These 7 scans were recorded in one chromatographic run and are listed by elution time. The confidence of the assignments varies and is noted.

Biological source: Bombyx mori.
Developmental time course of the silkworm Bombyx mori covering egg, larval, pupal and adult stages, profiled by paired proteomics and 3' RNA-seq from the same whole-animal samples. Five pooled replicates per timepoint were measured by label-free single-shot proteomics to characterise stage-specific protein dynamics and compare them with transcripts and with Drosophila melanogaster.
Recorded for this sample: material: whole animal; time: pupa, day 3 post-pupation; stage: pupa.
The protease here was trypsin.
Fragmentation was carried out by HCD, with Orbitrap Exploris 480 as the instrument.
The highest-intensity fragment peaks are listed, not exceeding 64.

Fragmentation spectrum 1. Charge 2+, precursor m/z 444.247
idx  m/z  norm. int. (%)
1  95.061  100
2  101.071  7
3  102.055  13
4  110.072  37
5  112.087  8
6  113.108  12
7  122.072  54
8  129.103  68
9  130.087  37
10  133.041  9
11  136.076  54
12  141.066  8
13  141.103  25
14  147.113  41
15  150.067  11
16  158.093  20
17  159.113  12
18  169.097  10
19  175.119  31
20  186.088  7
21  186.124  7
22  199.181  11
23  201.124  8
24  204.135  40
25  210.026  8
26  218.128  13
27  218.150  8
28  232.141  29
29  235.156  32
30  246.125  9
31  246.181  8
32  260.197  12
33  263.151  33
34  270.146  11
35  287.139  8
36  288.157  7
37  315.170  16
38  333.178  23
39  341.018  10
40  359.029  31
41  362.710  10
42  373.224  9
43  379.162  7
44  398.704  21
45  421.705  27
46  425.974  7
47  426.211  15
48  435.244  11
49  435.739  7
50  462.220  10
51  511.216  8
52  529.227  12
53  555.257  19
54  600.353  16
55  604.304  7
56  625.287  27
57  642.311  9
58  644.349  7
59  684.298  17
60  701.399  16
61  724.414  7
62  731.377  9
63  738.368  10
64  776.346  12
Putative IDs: {"NATGAVTPR as its M+1 isotope": "very weak", "ALNDDIVK": "very weak"}
The fragments do not clearly separate these candidates.
Ion assignments under the best match: 175.119 (y1); 373.224 (y3); 600.353 (y6); 701.399 (y7); 186.088 (b2); 287.139 (b3); 158.093 (a2); 112.087 (Imm-R-NH3)

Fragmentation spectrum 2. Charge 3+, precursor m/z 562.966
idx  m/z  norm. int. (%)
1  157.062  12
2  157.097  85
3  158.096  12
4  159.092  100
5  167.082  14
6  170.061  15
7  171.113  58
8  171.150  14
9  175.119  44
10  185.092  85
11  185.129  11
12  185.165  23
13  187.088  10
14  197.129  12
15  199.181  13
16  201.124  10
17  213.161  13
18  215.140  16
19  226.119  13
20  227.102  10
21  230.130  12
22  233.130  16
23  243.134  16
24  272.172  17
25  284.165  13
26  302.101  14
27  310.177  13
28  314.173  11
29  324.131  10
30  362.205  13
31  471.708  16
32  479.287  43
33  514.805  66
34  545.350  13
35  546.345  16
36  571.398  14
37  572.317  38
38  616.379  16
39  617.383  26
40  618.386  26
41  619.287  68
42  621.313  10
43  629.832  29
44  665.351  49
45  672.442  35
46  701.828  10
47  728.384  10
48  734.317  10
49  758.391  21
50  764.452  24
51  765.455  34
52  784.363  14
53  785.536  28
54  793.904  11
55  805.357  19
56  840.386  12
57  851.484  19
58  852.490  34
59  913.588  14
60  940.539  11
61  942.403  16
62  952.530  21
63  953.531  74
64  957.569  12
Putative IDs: {"VAWADDAPGVLYRPR as its M+1 isotope": "very strong"}
Ion assignments: 175.119 (y1); 272.172 (y2); 957.569 (y8); 479.287 (y8++); 514.805 (y9++); 572.317 (y10++); 629.832 (y11++); 665.351 (y12++); 758.391 (y13++); 793.904 (y14++); 171.113 (b2); 940.539 (y8-NH3); 226.119 (internal APG); 302.101 (internal ADD); 159.092 (Imm-W)

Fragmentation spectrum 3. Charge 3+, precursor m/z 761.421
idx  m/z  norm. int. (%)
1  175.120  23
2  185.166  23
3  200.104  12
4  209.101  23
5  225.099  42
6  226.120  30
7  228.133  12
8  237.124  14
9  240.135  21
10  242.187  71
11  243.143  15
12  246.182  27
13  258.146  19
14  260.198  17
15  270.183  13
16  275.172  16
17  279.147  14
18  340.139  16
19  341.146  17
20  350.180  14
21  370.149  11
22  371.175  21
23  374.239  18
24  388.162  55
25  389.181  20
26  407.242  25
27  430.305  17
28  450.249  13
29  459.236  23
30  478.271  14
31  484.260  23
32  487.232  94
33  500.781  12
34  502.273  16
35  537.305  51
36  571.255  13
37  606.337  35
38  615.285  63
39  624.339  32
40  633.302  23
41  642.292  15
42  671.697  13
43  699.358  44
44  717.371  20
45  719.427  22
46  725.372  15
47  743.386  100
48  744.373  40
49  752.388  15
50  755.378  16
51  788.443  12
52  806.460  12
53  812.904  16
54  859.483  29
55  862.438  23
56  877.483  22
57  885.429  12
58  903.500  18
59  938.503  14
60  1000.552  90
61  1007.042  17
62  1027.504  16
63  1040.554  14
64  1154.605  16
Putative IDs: {"[Carbamidomethyl]-VLHAQISAYNKPNEMVALVK": "weak", "VLH[Carbamidomethyl]AQISAYNKPNEMVALVK": "very weak"}
The fragments leave the site open.
Ion assignments under the best match: 246.182 (y2); 430.305 (y4); 903.500 (y8); 1000.552 (y9); 500.781 (y9++); 938.503 (y17++); 1007.042 (y18++); 671.697 (y18+++); 270.183 (b2); 407.242 (b3); 606.337 (b5); 719.427 (b6); 806.460 (b7); 877.483 (b8); 1040.554 (b9); 1154.605 (b10); 788.443 (b7-H2O); 859.483 (b8-H2O); 242.187 (a2); 341.146 (internal PNE); 450.249 (internal LHAQ); 571.255 (internal PNEMV); 642.292 (internal PNEMVA)

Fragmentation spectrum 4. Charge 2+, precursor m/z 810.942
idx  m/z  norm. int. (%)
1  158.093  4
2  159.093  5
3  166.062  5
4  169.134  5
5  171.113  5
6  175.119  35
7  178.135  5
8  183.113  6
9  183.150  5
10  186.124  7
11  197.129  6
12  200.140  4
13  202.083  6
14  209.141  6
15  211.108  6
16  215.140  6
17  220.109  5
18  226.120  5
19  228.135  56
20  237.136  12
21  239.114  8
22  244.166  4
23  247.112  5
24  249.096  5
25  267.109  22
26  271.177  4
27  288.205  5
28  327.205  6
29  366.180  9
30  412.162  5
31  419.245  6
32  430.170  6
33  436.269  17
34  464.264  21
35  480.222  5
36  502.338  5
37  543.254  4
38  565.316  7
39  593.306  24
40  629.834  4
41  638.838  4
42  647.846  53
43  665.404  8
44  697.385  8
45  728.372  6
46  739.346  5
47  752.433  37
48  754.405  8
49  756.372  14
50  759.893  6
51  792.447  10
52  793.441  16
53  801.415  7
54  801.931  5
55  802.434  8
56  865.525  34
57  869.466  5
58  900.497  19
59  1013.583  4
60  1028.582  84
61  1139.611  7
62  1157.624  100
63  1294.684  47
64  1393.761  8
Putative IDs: {"LNVHEYISYTLLR": "very strong"}
Ion assignments: 175.119 (y1); 288.205 (y2); 502.338 (y4); 665.404 (y5); 752.433 (y6); 865.525 (y7); 1028.582 (y8); 1157.624 (y9); 1294.684 (y10); 647.846 (y10++); 1393.761 (y11); 697.385 (y11++); 754.405 (y12++); 228.135 (b2); 327.205 (b3); 464.264 (b4); 593.306 (b5); 756.372 (b6); 869.466 (b7); 158.093 (y1-NH3); 271.177 (y2-NH3); 1139.611 (y9-H2O); 638.838 (y10-H2O++); 211.108 (b2-NH3); 739.346 (b6-NH3); 200.140 (a2); 436.269 (a4); 565.316 (a5); 728.372 (a6); 801.931 (p-H2O++); 802.434 (p-NH3++); 197.129 (internal TL-H2O); 209.141 (internal VH-CO); 215.140 (internal TL); 237.136 (internal VH); 239.114 (internal HE-CO); 267.109 (internal HE); 366.180 (internal VHE); 480.222 (internal NVHE)

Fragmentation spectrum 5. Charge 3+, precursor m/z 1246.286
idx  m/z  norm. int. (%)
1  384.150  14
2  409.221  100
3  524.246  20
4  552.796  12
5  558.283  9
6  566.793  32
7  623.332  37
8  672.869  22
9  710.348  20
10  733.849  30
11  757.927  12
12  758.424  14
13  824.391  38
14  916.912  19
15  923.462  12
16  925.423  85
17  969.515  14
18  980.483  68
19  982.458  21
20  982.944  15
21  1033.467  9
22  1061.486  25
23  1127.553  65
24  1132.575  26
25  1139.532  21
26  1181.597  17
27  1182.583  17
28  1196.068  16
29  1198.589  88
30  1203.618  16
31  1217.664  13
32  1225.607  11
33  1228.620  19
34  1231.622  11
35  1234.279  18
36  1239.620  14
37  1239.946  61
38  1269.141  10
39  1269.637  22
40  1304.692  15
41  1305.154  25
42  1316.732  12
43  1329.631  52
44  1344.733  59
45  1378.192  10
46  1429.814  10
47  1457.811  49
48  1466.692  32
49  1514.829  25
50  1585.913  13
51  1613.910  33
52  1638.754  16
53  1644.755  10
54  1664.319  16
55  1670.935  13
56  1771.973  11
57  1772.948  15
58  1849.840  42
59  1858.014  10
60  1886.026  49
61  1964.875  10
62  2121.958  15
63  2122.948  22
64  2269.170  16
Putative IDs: {"ILNTERNQYLVLGVGTNPNGDHMAFGVNSVDSFR as its M+2 isotope": "very strong"}
Ion assignments: 409.221 (y3); 524.246 (y4); 710.348 (y6); 824.391 (y7); 923.462 (y8); 980.483 (y9); 1127.553 (y10); 1198.589 (y11); 1329.631 (y12); 1466.692 (y13); 733.849 (y13++); 1638.754 (y15); 1849.840 (y17); 925.423 (y17++); 2121.958 (y20); 1061.486 (y20++); 1139.532 (y22++); 1196.068 (y23++); 969.515 (b8); 1132.575 (b9); 566.793 (b9++); 623.332 (b10++); 1344.733 (b11); 672.869 (b11++); 1457.811 (b12); 1514.829 (b13); 757.927 (b13++); 1613.910 (b14); 1670.935 (b15); 1771.973 (b16); 1886.026 (b17); 2269.170 (b21); 1203.618 (b22++); 1269.141 (b23++); 1378.192 (b25++); 916.912 (y17-NH3++); 558.283 (b9-NH3++); 1316.732 (a11); 1429.814 (a12); 1585.913 (a14); 1239.620 (p-H2O+++); 1239.946 (p-NH3+++); 384.150 (internal PNGD); 758.424 (b13++ isotope); 1269.637 (b23++ isotope); 2122.948 (y20 isotope)

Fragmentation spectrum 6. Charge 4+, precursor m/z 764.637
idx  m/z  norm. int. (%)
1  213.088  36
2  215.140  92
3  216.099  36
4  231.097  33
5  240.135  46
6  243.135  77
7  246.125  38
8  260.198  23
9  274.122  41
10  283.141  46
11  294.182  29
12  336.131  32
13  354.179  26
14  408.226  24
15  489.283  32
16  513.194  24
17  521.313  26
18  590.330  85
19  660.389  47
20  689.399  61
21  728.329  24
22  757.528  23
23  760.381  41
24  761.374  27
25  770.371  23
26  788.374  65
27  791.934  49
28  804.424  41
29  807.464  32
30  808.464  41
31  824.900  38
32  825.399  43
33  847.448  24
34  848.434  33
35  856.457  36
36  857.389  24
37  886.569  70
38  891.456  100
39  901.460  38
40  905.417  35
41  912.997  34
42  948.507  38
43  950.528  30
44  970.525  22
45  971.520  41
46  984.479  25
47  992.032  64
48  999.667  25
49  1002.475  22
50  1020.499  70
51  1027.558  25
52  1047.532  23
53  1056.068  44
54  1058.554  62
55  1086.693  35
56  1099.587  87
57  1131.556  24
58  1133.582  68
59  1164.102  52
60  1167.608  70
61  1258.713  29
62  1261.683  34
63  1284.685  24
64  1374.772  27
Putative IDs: {"APANTSWESGASALEHALKLESDVTNSIR as its M+1 isotope": "very strong"}
Ion assignments: 489.283 (y4); 590.330 (y5); 689.399 (y6); 804.424 (y7); 891.456 (y8); 1020.499 (y9); 1133.582 (y10); 1261.683 (y11); 1374.772 (y12); 791.934 (y14++); 856.457 (y15++); 912.997 (y16++); 948.507 (y17++); 992.032 (y18++); 1027.558 (y19++); 1056.068 (y20++); 1099.587 (y21++); 1164.102 (y22++); 240.135 (b3); 354.179 (b4); 728.329 (b7); 857.389 (b8); 1002.475 (y9-H2O); 847.448 (y15-H2O++); 215.140 (internal LE-CO); 216.099 (internal NT); 243.135 (internal LE); 246.125 (internal SW-CO); 274.122 (internal SW); 283.141 (internal PAN)

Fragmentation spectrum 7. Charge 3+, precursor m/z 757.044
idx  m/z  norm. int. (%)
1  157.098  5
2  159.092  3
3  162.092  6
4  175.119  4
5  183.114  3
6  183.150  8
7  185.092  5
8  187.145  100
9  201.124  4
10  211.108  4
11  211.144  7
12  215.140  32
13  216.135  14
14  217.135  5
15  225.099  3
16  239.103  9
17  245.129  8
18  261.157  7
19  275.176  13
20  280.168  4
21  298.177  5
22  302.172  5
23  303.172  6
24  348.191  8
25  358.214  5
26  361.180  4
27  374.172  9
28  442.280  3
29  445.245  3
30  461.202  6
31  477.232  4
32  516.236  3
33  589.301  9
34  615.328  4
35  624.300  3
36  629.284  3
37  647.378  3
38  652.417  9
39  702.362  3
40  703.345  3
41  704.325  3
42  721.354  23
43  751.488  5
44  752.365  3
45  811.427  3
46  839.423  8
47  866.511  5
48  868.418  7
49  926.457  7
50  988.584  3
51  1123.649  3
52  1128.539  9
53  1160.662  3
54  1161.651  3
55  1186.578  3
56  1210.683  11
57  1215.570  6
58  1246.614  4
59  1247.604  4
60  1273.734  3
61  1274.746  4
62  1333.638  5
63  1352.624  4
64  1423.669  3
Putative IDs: {"TLSPLFWAHSPYFPFESKN as its M+1 isotope": "very strong"}
Ion assignments: 261.157 (y2); 348.191 (y3); 477.232 (y4); 624.300 (y5); 721.354 (y6); 361.180 (y6++); 868.418 (y7); 1128.539 (y9); 1215.570 (y10); 1352.624 (y11); 1423.669 (y12); 215.140 (b2); 302.172 (b3); 703.345 (y6-H2O); 704.325 (y6-NH3); 926.457 (y15-H2O++); 187.145 (a2); 157.098 (internal SP-CO); 183.114 (internal LS-H2O); 183.150 (internal PL-CO); 185.092 (internal SP); 201.124 (internal LS); 211.144 (internal PL); 216.135 (internal SK); 217.135 (internal FP-CO); 225.099 (internal HS); 245.129 (internal FP); 280.168 (internal LSP-H2O); 298.177 (internal LSP); 358.214 (internal PLF); 374.172 (internal PFE); 445.245 (internal SPLF); 461.202 (internal PFES); 589.301 (internal PFESK); 615.328 (internal PLFWA); 159.092 (Imm-W)